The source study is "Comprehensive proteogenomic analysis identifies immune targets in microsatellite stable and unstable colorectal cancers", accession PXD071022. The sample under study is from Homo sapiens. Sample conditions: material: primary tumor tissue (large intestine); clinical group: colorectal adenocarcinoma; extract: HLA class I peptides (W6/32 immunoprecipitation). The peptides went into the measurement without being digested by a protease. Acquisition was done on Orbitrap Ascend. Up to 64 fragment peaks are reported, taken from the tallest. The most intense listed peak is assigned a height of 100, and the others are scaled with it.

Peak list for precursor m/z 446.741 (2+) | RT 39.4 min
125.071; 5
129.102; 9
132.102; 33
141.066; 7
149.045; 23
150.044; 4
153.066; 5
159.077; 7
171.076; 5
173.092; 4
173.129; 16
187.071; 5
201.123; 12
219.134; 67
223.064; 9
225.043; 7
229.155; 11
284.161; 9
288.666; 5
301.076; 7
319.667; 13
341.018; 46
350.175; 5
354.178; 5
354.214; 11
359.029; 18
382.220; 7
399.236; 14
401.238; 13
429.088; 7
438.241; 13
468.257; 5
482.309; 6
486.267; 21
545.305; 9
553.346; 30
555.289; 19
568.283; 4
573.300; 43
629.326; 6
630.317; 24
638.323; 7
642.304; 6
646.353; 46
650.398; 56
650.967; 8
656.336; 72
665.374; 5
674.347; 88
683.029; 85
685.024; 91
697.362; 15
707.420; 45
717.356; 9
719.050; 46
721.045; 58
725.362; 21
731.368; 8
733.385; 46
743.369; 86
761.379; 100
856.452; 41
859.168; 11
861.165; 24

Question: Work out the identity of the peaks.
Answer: [(132.102, "y1"), (201.123, "y2-18"), (219.134, "y2"), (399.236, "b3"), (468.257, "b4-18"), (486.267, "b4"), (545.305, "a5"), (555.289, "b5-18"), (573.300, "b5"), (646.353, "a6"), (656.336, "b6-18"), (674.347, "b6"), (733.385, "a7"), (743.369, "b7-18"), (761.379, "b7")]

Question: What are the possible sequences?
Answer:
* RELSSTSL 99%

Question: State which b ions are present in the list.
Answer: b3, b4, b5, b6 and b7.

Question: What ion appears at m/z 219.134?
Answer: That peak, m/z 219.134, is y2: the last 2 residues (SL), charge 1+.

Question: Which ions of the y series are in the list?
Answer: y1 and y2.